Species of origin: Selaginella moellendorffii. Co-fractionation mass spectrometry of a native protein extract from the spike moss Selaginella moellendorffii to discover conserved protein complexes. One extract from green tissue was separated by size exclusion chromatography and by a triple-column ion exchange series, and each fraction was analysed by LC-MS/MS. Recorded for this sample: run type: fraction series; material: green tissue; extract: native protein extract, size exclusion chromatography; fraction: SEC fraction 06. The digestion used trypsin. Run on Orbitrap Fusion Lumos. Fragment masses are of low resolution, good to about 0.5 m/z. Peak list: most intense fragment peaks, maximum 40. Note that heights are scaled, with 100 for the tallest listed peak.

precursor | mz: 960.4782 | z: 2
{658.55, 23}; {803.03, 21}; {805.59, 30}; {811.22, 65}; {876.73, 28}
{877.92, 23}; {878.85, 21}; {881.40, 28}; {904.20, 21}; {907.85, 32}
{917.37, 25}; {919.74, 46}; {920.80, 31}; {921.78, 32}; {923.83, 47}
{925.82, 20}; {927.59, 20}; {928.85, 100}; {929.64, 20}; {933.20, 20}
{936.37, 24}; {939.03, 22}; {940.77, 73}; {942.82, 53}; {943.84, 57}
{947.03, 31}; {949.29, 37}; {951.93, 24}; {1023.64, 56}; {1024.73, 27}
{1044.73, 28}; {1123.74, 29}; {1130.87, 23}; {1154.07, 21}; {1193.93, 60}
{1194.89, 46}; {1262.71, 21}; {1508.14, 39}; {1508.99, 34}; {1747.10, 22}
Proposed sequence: WLIADQGIM(ox)AM(ox)GAANAVR 0.90
Monoisotopic mass: 1918.9393 Da | Matched intensity: 35% | Bonds covered: 7 of 17 | Neutral mass: 1918.942 Da | Residues whose order the peaks leave open: W1-L2, A4-Q6, G7-I8, G12-R18
Fragment matches: 658.55 y7, 805.59 y8, 811.22 y16++, 876.73 y9, 951.93 precursor-H2O++, 1023.64 y10, 1024.73 y10 M+1, 1044.73 b9, 1193.93 y12, 1194.89 y12 M+1, 1262.71 b11, 1508.14 y15, 1508.99 y15 M+1